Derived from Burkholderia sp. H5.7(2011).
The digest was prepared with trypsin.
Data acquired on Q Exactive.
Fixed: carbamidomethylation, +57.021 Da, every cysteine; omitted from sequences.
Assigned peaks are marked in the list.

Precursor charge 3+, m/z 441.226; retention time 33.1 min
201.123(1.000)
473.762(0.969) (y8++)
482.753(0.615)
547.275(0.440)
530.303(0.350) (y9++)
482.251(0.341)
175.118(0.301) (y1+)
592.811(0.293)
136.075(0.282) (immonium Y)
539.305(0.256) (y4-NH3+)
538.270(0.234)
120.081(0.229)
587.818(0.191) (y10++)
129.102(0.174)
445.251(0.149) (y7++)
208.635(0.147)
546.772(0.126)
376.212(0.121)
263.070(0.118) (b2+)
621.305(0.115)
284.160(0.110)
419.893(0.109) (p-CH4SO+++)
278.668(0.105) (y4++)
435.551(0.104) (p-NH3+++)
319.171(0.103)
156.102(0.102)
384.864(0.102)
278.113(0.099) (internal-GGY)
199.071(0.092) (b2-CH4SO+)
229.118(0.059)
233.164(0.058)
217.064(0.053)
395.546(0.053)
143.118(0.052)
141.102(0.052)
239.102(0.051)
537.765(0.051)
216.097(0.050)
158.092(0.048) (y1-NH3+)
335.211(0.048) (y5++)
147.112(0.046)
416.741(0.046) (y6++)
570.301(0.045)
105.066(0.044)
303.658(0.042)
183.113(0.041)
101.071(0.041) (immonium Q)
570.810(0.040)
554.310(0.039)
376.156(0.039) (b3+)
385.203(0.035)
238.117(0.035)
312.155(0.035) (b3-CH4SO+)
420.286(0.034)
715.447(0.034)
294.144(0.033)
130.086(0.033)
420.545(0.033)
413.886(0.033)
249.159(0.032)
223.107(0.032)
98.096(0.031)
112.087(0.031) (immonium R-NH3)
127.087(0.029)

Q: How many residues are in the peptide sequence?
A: 11 residues.

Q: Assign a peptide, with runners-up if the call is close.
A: M(ox)DLGGYLPQRR, firm

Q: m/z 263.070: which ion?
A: Assignment for m/z 263.070: b2+, i.e. the first 2 residues (MD), charge 1+.

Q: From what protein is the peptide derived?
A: Pyruvate dehydrogenase E1 component (aceE, A0ABD4EAK7, Burkholderia ubonensis), residues 463 to 473 (not unique: other genes encoding it, 1).

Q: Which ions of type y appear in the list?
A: y1, y4, y5, y6, y7, y8, y9 and y10.

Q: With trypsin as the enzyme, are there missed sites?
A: 1, on the C-terminal side of R10.